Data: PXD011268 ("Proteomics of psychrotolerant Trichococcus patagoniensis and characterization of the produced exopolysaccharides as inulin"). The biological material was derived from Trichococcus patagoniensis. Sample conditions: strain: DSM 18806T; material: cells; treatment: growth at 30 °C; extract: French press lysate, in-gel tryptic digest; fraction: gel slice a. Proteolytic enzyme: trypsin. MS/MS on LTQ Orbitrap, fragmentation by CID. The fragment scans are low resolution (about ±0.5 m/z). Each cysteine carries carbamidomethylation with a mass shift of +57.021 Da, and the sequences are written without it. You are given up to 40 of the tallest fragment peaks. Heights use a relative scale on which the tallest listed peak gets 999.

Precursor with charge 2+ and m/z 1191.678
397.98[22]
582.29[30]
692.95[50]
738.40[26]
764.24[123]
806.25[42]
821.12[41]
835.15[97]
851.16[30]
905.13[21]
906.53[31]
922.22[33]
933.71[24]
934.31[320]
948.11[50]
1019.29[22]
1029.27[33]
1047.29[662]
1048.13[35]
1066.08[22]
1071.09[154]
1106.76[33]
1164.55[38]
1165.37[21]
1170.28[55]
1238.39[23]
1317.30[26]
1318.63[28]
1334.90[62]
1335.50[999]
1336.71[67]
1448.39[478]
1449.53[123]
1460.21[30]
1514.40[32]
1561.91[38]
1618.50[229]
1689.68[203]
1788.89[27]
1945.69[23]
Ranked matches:
1) VAAPVGVVAGIIPTTNPTS(fo)TTIFK (0.15)
2) VAAPVGVVAGIIPTTNPT(fo)STTIFK (0.05)
3) VAAPVGVVAGIIPTTNPTSTT(fo)IFK (0.05)
4) VAAPVGVVAGIIPTTNPTST(fo)TIFK (0.05)
Positional isomers that this scan does not fully resolve.
Fragment assignments, taking the likeliest candidate: 1335.50 y12, 1047.29 b12, 1448.39 y13, 934.31 b11, 1618.50 y15, 1689.68 y16, 1071.09 y21²⁺, 764.24 b9, 1449.53 y13 iso1, 692.95 b8, 821.12 b10, 1048.13 b12 iso1, 922.22 y8, 1029.27 b12-H2O, 906.53 a11, 1788.89 y17, 1317.30 y12-H2O, 1238.39 y11, 905.13 y8-NH3